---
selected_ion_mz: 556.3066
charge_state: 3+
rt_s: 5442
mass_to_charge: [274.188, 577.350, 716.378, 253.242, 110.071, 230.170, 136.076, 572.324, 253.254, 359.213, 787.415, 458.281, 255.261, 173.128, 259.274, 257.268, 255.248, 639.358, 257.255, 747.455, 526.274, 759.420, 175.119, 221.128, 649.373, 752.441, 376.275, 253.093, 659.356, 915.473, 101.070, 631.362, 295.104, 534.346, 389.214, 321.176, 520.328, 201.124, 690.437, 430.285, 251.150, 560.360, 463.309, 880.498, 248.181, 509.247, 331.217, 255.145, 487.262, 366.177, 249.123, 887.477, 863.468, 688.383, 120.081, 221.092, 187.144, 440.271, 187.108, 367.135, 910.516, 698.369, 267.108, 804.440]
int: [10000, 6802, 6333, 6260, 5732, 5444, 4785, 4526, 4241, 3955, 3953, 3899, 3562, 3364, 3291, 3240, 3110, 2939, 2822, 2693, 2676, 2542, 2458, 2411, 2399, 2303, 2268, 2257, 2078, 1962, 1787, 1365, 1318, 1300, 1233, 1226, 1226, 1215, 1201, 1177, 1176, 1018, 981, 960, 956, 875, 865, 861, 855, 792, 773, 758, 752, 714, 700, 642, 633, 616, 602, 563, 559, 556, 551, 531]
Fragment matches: y2 274.188, b5 716.378, immonium H 110.071, whole tag 230.170, b3 572.324, b1 359.213, b6 787.415, b2 458.281, y5 639.358, y4 526.274, a6 759.420, y1 175.119, y6 752.441, internal HD 253.093, b4 659.356, b7 915.473, immonium Q 101.070, a4 631.362, y3 389.214, a2 430.285, internal LH 251.150, y7 880.498, y4-NH3 509.247, a1 331.217, internal LHD 366.177, a7 887.477, y7-NH3 863.468, a5 688.383, b2-H2O 440.271, b5-H2O 698.369
Interpretation: (tmt)-EVNSGAQLLHDVR (0.99)
Mods: a TMT 6/10/11-plex tag on the N-terminus
Calculated mass: 1665.9001 Da
Bonds covered: 12 of 12
Taxon: Mytilus galloprovincialis

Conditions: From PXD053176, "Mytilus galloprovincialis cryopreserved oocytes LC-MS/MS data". Species of origin: Mytilus galloprovincialis. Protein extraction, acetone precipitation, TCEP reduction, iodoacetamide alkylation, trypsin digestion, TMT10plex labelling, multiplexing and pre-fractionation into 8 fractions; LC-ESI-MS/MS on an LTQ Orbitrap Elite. Conditions of this sample: material: oocytes; multiplexed conditions: seawater control, DMSO 1.5 M, ethylene glycol 1.5 M, each cryoprotectant with flash freezing or monitored slow freezing; fraction: 3. enzyme=trypsin. Acquisition was done on LTQ Orbitrap Elite.